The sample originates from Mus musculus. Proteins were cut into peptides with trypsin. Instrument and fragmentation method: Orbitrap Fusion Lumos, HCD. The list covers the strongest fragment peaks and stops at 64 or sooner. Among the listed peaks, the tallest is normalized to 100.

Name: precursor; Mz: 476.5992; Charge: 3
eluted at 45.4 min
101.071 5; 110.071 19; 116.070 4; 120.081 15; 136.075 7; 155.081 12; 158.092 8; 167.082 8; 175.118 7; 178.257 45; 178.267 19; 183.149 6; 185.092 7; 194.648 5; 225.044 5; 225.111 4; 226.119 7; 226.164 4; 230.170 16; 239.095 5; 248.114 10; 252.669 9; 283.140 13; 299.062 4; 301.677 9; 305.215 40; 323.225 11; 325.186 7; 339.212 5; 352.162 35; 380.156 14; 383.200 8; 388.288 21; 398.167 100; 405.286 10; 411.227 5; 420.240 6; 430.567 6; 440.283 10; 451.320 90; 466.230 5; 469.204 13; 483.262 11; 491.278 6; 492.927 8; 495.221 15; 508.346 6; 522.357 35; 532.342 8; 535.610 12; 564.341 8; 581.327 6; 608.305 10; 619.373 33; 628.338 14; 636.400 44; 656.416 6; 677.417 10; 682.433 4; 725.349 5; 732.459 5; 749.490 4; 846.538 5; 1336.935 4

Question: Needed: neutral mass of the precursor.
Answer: It is 1426.776 Da, since (m/z − 1.00728) × 3 gives that value.

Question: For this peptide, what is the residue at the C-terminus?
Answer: Lysine (K)

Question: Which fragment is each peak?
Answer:
b2-H2O 167.082
b2 185.092
int APG 226.119
y1²⁺ 226.164
int PGAG 283.140
whole tag 305.215
int PLN 325.186
int PGAGD 398.167
y1 451.320
int PGAGDP 495.221
y2 522.357
y3-NH3 619.373
y3 636.400
y4-NH3 732.459
y4 749.490
y5 846.538

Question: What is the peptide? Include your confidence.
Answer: [Acetyl]-AAPGAGDPLNAK[TMTpro]
Estimated confidence: 0.99
Other contenders: n/a

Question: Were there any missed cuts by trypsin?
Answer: It has none.

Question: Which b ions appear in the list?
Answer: b2.